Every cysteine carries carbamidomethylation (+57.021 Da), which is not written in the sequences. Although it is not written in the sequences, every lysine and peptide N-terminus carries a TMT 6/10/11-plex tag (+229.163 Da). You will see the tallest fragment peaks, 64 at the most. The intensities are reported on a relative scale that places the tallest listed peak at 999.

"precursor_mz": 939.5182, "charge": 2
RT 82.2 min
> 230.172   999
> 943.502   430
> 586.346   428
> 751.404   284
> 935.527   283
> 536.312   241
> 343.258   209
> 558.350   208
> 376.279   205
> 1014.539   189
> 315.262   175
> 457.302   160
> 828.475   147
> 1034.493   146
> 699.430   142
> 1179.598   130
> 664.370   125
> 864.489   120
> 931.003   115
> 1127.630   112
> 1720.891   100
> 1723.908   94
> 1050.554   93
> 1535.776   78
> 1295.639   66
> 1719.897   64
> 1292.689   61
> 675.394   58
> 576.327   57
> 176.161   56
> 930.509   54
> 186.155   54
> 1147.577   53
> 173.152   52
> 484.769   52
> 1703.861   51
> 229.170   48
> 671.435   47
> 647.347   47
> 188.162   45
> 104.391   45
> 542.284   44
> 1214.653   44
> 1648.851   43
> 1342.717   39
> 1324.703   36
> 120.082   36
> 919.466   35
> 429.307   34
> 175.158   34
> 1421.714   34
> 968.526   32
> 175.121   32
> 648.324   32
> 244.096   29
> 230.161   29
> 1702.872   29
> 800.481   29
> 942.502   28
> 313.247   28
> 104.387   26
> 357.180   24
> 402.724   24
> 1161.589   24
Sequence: LNEIEDALSQCK (high)
PTMs: only the fixed ones
Formula: C74[13C]8H138N18[15N]2O27S
Calculated monoisotopic mass: 1876.9970 Da
Precursor error: +13.2 ppm
Matched intensity: 78%
Backbone bonds with an ion: 11 of 11
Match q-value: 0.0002
Protein match: Keratin, type II cytoskeletal 1 (Krt1, P04104)
Position in protein: 452-463
Ion assignments: intact tag (230.17), int. NE (244.10), a1 (315.26), b1 (343.26), int. NEI (357.18), y1 (376.28), a2 (429.31), b2 (457.30), y2 (536.31), a3 (558.35), b3 (586.35), y3-NH3 (647.35), y3 (664.37), a4 (671.44), b4 (699.43), y4 (751.40), a5 (800.48), b5 (828.48), y5 (864.49), p-H2O(2+) (930.51), p-NH3(2+) (931.00), y6 (935.53), b6 (943.50), b7 (1014.54), y7 (1050.55), b8 (1127.63), y8-H2O (1161.59), y8 (1179.60), b9 (1214.65), y9 (1292.69), b10-H2O (1324.70), b10 (1342.72), y11 (1535.78)

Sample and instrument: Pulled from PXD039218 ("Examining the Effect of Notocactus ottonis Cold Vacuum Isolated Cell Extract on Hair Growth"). Digestion enzyme: trypsin. Precursors were fragmented using HCD; instrument: Q Exactive.